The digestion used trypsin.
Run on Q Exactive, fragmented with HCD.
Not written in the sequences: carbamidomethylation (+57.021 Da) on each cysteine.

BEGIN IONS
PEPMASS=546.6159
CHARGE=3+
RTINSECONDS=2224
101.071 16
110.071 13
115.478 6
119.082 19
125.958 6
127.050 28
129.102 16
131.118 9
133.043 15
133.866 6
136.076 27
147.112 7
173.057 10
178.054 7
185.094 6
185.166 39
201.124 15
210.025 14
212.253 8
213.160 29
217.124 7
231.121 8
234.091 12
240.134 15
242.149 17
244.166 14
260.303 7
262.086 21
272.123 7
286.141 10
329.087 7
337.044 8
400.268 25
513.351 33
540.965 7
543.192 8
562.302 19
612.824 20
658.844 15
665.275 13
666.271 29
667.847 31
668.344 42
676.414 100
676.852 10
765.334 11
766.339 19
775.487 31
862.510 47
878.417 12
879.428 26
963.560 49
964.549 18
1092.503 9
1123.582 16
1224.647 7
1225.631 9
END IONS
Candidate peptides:
* GDIQTCTSVYLRPK - very high, 99%
Monoisotopic mass: 1636.8243 Da
Mass error: +1.0 ppm
Share of listed intensity explained: 58%
Bonds covered: 12 of 13
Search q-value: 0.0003
Measured neutral mass: 1636.826 Da
Order taken from the database: G1-D2
Ions assigned:
m/z 101.071: imm(Q)
m/z 129.102: y1-H2O
m/z 133.043: imm(C(cam))
m/z 136.076: imm(Y)
m/z 147.112: y1
m/z 173.057: b2
m/z 234.091: TC-CO internal
m/z 242.149: IQ internal
m/z 244.166: y2
m/z 262.086: TC internal
m/z 286.141: b3
m/z 400.268: y3
m/z 513.351: y4
m/z 562.302: y9 2+
m/z 612.824: y10 2+
m/z 667.847: y11-H2O 2+
m/z 668.344: y11-NH3 2+
m/z 676.414: y5
m/z 676.852: y11 2+
m/z 775.487: y6
m/z 862.510: y7
m/z 963.560: y8
m/z 1123.582: y9
m/z 1224.647: y10